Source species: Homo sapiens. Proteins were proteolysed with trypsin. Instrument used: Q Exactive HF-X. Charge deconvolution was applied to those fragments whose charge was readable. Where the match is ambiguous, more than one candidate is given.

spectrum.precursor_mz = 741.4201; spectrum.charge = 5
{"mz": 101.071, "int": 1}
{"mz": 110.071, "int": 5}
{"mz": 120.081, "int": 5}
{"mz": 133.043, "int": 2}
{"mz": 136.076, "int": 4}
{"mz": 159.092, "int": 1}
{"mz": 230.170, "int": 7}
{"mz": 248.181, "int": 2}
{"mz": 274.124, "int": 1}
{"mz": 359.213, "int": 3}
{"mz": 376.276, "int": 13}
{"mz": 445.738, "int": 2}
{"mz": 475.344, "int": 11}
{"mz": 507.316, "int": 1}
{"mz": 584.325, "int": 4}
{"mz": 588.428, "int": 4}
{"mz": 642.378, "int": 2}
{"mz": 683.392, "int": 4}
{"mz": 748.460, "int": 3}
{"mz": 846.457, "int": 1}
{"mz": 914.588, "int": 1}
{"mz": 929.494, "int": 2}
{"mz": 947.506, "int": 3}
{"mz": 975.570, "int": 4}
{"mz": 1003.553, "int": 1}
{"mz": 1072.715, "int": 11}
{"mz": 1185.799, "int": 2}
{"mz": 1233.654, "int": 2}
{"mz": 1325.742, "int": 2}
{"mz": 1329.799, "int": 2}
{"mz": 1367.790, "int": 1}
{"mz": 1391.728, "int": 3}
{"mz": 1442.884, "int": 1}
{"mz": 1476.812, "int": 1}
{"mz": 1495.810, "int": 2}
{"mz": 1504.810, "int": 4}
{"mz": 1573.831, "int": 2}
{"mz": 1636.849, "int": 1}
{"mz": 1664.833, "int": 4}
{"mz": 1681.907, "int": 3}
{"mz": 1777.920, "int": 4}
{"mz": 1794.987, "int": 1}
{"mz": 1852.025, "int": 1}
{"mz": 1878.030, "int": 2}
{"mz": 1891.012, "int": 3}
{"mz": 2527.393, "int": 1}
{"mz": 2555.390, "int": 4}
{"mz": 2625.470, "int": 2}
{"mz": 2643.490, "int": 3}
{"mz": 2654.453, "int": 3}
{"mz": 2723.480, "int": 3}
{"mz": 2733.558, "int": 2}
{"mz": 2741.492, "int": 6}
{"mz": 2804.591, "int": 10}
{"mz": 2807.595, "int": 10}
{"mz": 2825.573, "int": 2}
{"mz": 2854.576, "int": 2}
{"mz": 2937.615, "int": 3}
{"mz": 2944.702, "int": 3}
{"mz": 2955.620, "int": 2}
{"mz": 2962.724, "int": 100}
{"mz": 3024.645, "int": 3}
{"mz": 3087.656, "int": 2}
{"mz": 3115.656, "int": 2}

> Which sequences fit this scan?
(tmt)-EPQVYTLPPSRDELTK(tmt)NQVSLTC(cam)LVK(tmt)
Probability correct: 0.99

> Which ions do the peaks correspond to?
* 101.071 = imm(Q)
* 133.043 = imm(C(cam))
* 136.076 = imm(Y)
* 230.170 = intact tag
* 359.213 = b1
* 376.276 = y1
* 475.344 = y2
* 584.325 = b3
* 588.428 = y3
* 683.392 = b4
* 748.460 = y4
* 846.457 = b5
* 929.494 = b6-H2O
* 947.506 = b6
* 2527.393 = a18
* 2555.390 = b18
* 2625.470 = y19-H2O
* 2643.490 = y19
* 2654.453 = b19
* 2723.480 = b20-H2O
* 2741.492 = b20
* 2854.576 = b21
* 2937.615 = b22-H2O
* 2955.620 = b22
* 3087.656 = a23
* 3115.656 = b23

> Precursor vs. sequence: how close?
The error is +0.2 ppm relative to the theoretical m/z of 741.4200.

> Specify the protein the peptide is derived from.
Immunoglobulin gamma-1 heavy chain (P0DOX5), residues 347 to 372 (not unique: other genes encoding it, 1).

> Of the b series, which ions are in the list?
b1, b3, b4, b5, b6, b18, b19, b20, b21, b22 and b23.

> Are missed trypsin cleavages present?
The enzyme failed to cut after R11 and K16, giving a count of 2.